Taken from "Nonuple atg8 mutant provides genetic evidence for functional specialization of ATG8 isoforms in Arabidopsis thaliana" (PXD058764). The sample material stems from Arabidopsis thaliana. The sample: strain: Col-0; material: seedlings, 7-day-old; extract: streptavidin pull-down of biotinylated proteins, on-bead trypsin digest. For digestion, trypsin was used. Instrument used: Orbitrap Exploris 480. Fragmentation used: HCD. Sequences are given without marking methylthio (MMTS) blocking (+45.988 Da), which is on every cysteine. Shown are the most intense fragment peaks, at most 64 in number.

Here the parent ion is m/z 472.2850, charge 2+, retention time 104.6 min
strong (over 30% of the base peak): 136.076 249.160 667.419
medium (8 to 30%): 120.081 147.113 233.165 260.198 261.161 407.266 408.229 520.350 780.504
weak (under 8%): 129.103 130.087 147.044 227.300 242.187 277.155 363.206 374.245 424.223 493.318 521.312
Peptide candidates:
#1 YLFLFLK | secure, 99%
PTMs: none; Elemental formula: C51H74N8O9; Monoisotopic mass: 942.5579 Da; Order not shown by the fragments: none
Identified fragments:
120.08 imm(F)
129.10 y1-H2O+
130.09 y1-NH3+
136.08 imm(Y)
147.11 y1+
233.17 internal LF-CO
242.19 y2-H2O+
249.16 a2+
260.20 y2+
261.16 internal LF
277.16 b2+
374.25 internal LFL
407.27 y3+
408.23 internal FLF
424.22 b3+
520.35 y4+
521.31 internal LFLF
667.42 y5+
780.50 y6+